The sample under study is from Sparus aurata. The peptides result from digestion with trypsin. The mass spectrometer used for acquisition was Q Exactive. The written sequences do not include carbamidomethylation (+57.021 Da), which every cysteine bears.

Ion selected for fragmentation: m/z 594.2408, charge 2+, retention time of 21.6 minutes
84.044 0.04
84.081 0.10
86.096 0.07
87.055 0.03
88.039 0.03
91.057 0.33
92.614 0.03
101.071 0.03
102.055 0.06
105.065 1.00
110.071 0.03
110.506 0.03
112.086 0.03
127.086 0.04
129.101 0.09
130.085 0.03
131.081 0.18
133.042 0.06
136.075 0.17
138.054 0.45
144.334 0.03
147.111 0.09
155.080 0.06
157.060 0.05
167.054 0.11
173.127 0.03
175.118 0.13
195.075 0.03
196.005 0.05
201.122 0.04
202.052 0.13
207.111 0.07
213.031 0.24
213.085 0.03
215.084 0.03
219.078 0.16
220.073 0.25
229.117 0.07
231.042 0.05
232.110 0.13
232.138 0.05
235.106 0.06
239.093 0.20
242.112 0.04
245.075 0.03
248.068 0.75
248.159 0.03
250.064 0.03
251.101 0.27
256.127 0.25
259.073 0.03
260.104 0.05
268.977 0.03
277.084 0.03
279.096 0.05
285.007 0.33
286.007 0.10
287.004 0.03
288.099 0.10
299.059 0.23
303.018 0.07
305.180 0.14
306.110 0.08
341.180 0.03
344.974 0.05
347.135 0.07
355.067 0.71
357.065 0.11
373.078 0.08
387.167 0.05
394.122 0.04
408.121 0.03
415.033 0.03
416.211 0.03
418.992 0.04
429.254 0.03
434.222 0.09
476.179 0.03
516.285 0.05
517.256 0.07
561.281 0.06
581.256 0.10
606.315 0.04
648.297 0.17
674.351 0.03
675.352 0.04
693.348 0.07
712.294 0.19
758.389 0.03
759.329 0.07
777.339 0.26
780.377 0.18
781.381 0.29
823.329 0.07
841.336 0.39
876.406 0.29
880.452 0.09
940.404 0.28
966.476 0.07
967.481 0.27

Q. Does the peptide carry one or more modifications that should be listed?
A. Yes, record oxidation on M6.

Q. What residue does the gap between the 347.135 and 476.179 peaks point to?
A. Delta = 129.044; match: glutamate (E) (residue mass 129.043).

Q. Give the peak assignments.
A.
147.111,y1
248.159,y2
305.180,y3
434.222,y4
581.256,y5
712.294,y6
841.336,y7
940.404,y8
248.068,b2
347.135,b3
476.179,b4
129.101,y1-H2O
130.085,y1-NH3
416.211,y4-H2O
517.256,y5-CH4SO
648.297,y6-CH4SO
777.339,y7-CH4SO
823.329,y7-H2O
876.406,y8-CH4SO
220.073,a2
408.121,internal EMM(ox)
84.044,imm E-H2O
84.081,imm K-NH3
102.055,imm E
133.042,imm C(cam)

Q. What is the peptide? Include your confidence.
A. SCVEMM(ox)EGTK - 98%
Likely interfering peptide: AM(ox)SVSSSSSGIR, 2+, precursor 592.78. Ions: y1 175.118, b2 219.078, b3 306.110, y6 606.315, y7 693.348, y8 780.377, y10 966.476